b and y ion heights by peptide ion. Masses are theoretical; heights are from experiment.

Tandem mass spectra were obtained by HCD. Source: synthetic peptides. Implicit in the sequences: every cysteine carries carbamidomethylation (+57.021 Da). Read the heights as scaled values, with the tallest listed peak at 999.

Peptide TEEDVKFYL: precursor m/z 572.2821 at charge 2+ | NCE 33
132.102 250 y_1
231.098 999 b_2
295.165 180 y_2
360.140 70 b_3
442.234 40 y_3
457.237 10 y_7++
475.167 130 b_4
570.329 290 y_4
574.235 70 b_5
669.397 120 y_5
702.330 30 b_6
784.424 80 y_6
849.399 120 b_7
913.467 150 y_7
1012.462 30 b_8
1042.509 20 y_8

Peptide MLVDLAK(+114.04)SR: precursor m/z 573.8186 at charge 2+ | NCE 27
175.119 90 y_1
245.132 669 b_2
344.200 100 b_3
344.709 50 y_5++
451.756 190 y_7++
459.227 130 b_4
504.289 270 y_3
508.298 40 y_8++
572.311 80 b_5
575.326 509 y_4
643.348 30 b_6
688.410 290 y_5
803.437 899 y_6
902.505 999 y_7
1015.589 100 y_8

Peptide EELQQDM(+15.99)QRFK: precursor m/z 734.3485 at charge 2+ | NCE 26
147.113 71 y_1
259.092 392 b_2
294.181 143 y_2
372.177 143 b_3
450.282 143 y_3
484.735 71 y_7++
500.235 107 b_4
548.764 285 y_8++
578.341 143 y_4
587.761 71 b_9++
605.306 999 y_9++
628.294 71 b_5
669.827 250 y_10++
743.321 178 b_6
840.403 285 y_6
968.462 535 y_7
1096.520 250 y_8
1174.516 107 b_9
1209.604 71 y_9
1321.584 71 b_10

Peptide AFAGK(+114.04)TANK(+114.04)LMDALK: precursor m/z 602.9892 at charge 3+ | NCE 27
147.113 80 y_1
219.113 390 b_2
260.197 40 y_2
290.150 60 b_3
331.234 70 y_3
446.261 70 y_4
466.765 30 y_7++
523.787 50 y_8++
559.291 50 b_9++
577.301 150 y_5
589.309 30 b_5
609.829 40 y_10++
615.833 10 b_10++
690.385 160 y_6
730.898 110 y_11++
759.409 370 y_12++
761.394 20 b_7
774.385 20 b_13++
794.927 999 y_13++
868.462 70 y_14++
875.437 20 b_8
932.523 40 y_7
1046.566 50 y_8
1117.603 60 y_9
1218.651 100 y_10

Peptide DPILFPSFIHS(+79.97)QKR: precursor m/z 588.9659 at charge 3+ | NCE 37
175.119 629 y_1
213.087 959 b_2
326.171 999 b_3
368.169 80 y_5++
431.272 130 y_3
439.255 310 b_4
590.287 470 y_9++
598.271 90 y_4
663.821 200 y_10++
735.330 110 y_5
995.482 100 y_7
1179.567 130 y_9